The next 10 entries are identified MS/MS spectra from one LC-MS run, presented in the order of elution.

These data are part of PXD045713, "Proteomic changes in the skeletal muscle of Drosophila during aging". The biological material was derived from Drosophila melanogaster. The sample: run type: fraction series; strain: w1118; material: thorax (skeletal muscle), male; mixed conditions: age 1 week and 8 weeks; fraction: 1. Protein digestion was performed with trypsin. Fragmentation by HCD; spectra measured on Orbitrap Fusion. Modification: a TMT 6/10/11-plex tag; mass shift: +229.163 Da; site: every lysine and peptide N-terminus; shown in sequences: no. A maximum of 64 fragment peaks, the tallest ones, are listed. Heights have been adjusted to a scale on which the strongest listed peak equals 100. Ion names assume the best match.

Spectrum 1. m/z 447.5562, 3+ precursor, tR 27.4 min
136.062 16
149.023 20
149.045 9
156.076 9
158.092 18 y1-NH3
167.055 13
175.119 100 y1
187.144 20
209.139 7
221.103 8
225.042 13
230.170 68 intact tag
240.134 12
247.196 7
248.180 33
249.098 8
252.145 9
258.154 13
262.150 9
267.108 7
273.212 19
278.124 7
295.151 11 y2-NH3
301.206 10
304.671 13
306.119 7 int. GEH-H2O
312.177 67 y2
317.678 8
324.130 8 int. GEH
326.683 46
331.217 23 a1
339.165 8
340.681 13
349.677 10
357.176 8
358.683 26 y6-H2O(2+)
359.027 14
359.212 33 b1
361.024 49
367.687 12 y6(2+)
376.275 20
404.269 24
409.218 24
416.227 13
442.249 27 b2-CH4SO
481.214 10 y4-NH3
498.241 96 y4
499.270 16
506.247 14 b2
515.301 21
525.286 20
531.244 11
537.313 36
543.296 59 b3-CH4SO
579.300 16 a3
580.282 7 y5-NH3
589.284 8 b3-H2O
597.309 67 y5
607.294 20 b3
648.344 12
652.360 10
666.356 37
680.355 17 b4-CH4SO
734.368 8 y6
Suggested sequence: EM[+15.9949]THVGEHR
Posterior probability: 0.99
Alternative assignments: n/a

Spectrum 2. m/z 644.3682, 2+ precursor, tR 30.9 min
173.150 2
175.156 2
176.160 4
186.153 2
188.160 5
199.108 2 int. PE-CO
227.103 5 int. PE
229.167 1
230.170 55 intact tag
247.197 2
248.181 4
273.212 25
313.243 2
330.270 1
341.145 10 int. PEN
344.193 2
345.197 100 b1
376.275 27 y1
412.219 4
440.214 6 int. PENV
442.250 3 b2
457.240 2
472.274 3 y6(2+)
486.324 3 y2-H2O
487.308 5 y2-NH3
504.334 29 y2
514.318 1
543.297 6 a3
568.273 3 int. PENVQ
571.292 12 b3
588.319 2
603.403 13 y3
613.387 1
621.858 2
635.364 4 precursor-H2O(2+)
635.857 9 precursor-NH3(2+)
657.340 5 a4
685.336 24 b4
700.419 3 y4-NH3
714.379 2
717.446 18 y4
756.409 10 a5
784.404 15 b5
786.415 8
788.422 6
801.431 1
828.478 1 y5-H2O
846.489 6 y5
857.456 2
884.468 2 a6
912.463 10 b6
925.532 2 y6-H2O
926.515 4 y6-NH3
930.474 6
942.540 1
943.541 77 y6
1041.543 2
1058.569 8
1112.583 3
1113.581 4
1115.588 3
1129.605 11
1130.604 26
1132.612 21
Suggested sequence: DPENVQK
Posterior probability: 0.99
Alternative assignments: n/a

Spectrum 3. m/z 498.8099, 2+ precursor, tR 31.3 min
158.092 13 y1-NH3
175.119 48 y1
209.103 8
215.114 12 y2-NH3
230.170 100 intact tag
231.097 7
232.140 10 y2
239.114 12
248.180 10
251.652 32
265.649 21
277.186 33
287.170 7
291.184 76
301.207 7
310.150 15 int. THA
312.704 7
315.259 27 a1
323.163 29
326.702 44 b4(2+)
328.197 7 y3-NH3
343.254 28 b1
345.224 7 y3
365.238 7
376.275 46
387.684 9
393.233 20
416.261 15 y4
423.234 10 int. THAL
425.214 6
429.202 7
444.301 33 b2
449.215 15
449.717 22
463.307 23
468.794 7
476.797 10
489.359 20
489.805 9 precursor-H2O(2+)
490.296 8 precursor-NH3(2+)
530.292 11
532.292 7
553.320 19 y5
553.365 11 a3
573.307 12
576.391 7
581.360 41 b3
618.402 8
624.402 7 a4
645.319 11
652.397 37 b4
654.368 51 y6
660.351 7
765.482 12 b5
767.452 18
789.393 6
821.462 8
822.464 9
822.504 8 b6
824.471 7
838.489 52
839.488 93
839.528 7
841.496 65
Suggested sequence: ITHALGR
Posterior probability: 0.90
Alternative assignments: n/a

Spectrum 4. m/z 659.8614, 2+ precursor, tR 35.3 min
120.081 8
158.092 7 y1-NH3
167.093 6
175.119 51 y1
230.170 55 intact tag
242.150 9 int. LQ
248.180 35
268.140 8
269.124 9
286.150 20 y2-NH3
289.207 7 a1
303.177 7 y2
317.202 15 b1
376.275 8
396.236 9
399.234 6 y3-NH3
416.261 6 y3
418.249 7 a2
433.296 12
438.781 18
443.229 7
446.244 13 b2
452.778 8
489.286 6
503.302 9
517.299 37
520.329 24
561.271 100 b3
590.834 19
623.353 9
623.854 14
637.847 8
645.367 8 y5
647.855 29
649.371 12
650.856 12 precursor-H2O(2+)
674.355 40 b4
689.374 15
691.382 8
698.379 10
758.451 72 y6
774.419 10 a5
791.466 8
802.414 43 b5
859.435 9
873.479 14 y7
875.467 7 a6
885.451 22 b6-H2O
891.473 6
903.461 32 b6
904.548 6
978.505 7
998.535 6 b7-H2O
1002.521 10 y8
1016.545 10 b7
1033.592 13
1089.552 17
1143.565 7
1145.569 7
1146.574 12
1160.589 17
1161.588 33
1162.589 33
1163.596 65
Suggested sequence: SEDLQTLQR
Posterior probability: 0.99
Alternative assignments: n/a

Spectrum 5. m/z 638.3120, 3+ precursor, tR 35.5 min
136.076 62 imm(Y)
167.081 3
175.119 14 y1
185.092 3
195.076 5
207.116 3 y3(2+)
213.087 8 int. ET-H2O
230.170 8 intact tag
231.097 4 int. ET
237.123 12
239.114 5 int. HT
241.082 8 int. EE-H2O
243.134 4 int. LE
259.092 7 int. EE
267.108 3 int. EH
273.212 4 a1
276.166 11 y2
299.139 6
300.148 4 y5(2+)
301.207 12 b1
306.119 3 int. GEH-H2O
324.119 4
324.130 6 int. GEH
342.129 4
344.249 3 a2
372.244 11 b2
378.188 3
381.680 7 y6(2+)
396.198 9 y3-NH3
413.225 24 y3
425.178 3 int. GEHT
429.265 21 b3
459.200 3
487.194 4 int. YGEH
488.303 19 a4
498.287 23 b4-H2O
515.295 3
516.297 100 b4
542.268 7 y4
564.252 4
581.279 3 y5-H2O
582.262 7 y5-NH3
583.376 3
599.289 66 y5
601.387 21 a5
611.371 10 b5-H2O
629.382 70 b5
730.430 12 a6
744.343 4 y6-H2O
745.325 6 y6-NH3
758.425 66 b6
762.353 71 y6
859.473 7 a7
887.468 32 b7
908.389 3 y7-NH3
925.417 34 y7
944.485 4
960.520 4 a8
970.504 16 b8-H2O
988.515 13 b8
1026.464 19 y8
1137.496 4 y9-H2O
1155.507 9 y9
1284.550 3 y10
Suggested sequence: AAGSLEETYYGEHTR
Posterior probability: 0.99
Alternative assignments: n/a

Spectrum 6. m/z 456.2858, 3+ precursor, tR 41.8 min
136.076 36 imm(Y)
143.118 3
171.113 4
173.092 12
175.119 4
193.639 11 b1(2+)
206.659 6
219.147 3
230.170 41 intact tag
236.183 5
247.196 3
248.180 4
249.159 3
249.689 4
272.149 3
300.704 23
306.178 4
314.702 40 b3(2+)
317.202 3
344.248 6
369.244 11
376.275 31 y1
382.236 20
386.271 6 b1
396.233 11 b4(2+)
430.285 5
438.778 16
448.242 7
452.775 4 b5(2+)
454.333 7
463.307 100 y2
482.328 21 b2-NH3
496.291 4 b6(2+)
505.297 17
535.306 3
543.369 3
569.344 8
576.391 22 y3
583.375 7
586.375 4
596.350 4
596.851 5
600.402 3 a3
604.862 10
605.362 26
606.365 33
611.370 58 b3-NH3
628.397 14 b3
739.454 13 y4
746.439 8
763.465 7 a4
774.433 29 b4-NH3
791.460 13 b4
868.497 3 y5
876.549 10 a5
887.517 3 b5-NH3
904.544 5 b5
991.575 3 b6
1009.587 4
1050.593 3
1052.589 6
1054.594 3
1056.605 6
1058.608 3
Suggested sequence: RIEYISK
Posterior probability: 0.99
Alternative assignments: n/a

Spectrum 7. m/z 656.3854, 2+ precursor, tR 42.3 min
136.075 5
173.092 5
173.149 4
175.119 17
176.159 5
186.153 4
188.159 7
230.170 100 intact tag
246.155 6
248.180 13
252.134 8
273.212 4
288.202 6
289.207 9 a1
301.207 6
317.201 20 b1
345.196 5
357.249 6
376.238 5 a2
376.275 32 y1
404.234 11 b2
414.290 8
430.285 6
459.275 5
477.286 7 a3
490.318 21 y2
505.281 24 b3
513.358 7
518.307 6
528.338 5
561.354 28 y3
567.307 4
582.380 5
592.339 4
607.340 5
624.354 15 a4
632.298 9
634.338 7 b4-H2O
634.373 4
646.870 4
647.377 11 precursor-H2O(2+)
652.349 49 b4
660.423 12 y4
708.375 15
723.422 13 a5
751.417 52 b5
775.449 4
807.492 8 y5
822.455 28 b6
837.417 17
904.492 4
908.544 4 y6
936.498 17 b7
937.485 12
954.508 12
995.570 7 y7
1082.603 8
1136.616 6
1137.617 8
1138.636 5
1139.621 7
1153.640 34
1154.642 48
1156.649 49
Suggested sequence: SSTFVANK
Posterior probability: 0.99
Alternative assignments: n/a

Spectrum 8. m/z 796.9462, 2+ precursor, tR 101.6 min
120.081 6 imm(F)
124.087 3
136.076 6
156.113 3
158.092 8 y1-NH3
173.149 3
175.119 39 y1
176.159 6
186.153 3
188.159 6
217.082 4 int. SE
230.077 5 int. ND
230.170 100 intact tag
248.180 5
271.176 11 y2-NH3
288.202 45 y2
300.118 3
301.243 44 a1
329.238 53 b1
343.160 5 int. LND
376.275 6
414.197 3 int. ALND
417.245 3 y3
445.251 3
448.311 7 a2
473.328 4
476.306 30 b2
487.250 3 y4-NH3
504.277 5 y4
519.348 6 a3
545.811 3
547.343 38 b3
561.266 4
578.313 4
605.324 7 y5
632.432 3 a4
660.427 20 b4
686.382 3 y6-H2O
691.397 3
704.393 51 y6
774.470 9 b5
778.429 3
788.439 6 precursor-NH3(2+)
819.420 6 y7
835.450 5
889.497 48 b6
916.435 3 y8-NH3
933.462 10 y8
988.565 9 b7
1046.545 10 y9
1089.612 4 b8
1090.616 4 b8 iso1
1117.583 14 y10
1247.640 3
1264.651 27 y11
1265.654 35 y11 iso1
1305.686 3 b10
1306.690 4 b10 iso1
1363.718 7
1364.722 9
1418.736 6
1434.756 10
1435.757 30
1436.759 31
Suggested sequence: VFALNDVTSELR
Posterior probability: 0.99
Alternative assignments: n/a

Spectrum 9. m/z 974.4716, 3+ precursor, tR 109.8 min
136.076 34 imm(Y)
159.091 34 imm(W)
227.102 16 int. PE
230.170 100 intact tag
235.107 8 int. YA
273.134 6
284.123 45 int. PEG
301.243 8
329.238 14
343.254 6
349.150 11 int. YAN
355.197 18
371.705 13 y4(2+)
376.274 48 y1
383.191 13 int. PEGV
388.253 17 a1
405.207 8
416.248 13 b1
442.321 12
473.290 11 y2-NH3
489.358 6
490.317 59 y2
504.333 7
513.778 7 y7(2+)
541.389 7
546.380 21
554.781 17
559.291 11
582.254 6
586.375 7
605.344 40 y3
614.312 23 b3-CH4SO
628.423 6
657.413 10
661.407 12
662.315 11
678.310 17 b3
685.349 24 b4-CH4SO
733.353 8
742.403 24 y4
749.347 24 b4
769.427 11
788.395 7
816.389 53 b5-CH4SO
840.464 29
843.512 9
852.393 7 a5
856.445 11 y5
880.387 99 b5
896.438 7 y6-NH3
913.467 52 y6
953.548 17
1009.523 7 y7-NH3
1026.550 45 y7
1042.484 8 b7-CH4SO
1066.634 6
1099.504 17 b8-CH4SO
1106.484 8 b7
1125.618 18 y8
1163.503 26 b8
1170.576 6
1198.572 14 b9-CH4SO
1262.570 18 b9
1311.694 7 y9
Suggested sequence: WM[+15.9949]DAMPEGVYANWVLGNHDNK
Posterior probability: 0.85
Alternative assignments: WMDAM[+15.9949]PEGVYANWVLGNHDNK (0.15)
Localization is not certain.

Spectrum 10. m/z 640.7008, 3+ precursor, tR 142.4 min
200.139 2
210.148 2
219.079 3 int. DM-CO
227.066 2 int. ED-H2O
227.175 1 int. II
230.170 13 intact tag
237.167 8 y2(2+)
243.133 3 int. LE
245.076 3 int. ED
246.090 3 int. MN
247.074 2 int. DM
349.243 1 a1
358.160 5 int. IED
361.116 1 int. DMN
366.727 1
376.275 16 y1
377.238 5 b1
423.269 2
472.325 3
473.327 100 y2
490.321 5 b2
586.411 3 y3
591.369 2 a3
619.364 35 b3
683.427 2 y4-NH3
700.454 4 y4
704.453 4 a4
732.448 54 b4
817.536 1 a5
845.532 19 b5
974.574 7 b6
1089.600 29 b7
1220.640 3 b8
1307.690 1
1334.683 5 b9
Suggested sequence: FLEIIEDMNIPK
Posterior probability: 0.99
Alternative assignments: n/a